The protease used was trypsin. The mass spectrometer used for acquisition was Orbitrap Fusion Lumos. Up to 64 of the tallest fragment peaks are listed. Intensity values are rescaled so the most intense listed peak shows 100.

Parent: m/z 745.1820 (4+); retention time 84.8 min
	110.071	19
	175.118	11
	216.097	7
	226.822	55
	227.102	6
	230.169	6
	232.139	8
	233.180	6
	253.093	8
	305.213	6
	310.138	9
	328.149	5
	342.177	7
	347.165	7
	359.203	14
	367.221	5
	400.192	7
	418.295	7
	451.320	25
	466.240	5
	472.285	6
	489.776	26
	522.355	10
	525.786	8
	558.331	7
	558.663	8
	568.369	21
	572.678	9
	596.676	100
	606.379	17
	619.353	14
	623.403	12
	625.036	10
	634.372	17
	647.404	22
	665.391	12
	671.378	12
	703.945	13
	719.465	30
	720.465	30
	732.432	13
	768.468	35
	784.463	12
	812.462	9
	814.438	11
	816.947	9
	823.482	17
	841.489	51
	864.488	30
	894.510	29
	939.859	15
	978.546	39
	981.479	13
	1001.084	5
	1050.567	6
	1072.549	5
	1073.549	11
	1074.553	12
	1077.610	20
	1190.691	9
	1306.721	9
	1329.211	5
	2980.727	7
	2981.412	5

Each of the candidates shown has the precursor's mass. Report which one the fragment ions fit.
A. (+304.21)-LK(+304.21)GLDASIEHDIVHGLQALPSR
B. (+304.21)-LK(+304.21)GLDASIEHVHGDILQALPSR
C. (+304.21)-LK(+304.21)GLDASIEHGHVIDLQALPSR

A
The b and y ions that match come to 20 for A, 12 for B and 12 for C.

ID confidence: 0.99
Fragment assignments:
110.071	immonium H
175.118	y(1)
253.093	internal-HD
305.213	intact tag
342.177	y(3)-NH3
359.203	y(3)
418.295	b(1)
472.285	y(4)
489.776	y(9)²⁺
558.331	b(10)³⁺
558.663	b(10)³⁺ M+1
568.369	b(5)²⁺
596.676	b(11)³⁺
634.372	b(12)³⁺
647.404	b(7)²⁺
671.378	y(6)
703.945	b(8)²⁺
768.468	b(9)²⁺
784.463	y(7)
812.462	b(17)³⁺
823.482	y(8)-H2O
841.489	y(8)
894.510	b(11)²⁺
978.546	y(9)
1077.610	y(10)
1190.691	y(11)